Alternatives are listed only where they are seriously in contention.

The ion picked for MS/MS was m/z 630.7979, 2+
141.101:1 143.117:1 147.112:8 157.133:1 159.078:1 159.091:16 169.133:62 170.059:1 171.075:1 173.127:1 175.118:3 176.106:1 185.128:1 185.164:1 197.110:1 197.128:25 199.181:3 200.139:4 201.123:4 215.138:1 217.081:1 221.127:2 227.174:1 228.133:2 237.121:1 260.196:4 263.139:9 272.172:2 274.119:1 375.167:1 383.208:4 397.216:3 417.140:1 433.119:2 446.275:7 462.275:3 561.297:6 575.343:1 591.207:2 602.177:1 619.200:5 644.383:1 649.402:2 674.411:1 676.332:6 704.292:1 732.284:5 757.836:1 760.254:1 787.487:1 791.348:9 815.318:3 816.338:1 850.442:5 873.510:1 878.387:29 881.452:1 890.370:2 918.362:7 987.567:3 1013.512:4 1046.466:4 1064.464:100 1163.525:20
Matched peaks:
- y1, 147.11
- Imm-W, 159.09
- a2, 169.13
- b2, 197.13
- y2, 260.20
- int(WS), 274.12
- b3, 383.21
- int(DDW), 417.14
- int(SDDD), 433.12
- y3, 446.28
- y4, 561.30
- y5, 676.33
- y6, 791.35
- b7, 815.32
- y7, 878.39
- y8, 1064.46
- y9, 1163.53
Matches: {"PVWSDDDWLK": "almost certain, 99%"}
Mods: none | Calculated mass: 1259.5823 Da | Mass error: -0.8 ppm | Share of listed intensity explained: 74% | Source protein: Peptidyl-prolyl cis-trans isomerase E (PPIE, Q9UNP9) | Residues whose order the peaks leave open: none

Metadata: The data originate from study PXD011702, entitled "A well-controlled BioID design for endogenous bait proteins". The biological source of the sample is Homo sapiens. The proteins underwent trypsin digestion. Instrument for these spectra: Q Exactive. The software merged each recognised isotope cluster into one peak at charge 1.